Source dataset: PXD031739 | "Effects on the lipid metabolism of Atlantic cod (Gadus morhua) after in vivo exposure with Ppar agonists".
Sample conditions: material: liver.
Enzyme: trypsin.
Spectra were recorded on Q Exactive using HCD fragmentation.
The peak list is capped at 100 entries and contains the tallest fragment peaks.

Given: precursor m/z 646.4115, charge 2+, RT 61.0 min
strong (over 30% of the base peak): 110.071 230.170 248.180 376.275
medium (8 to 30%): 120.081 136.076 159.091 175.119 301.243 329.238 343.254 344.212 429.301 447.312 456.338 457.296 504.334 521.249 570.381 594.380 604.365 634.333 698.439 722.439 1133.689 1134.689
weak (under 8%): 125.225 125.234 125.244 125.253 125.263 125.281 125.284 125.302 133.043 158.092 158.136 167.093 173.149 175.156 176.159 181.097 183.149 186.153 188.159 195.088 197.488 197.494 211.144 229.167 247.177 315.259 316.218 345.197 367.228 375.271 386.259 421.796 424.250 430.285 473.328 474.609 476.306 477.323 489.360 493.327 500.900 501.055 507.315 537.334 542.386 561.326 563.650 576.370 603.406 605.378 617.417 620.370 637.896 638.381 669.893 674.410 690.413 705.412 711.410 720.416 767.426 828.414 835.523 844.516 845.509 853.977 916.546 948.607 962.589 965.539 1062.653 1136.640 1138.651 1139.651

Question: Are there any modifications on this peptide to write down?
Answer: Yes, the following: a TMT 6/10/11-plex tag on the N-terminus and a TMT 6/10/11-plex tag on K7.

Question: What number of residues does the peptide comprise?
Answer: Its length is 7 residues.

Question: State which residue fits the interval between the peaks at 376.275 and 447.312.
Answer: It works out to 71.037, which fits alanine (A) (residue mass 71.037).

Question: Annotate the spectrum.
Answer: 376.28 -> y1 | 447.31 -> y2 | 594.38 -> y3 | 722.44 -> y4 | 835.52 -> y5 | 948.61 -> y6 | 344.21 -> b1 | 457.30 -> b2 | 570.38 -> b3 | 698.44 -> b4 | 845.51 -> b5 | 916.55 -> b6 | 430.29 -> y2-17 | 576.37 -> y3-18 | 705.41 -> y4-17 | 316.22 -> a1 | 429.30 -> a2 | 542.39 -> a3 | 637.90 -> parent-17(2+) | 120.08 -> immonium F | 230.17 -> intact tag

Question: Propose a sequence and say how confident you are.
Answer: (tmt)-NLIQFAK(tmt) (almost certain, 99%)

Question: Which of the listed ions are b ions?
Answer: b1, b2, b3, b4, b5 and b6.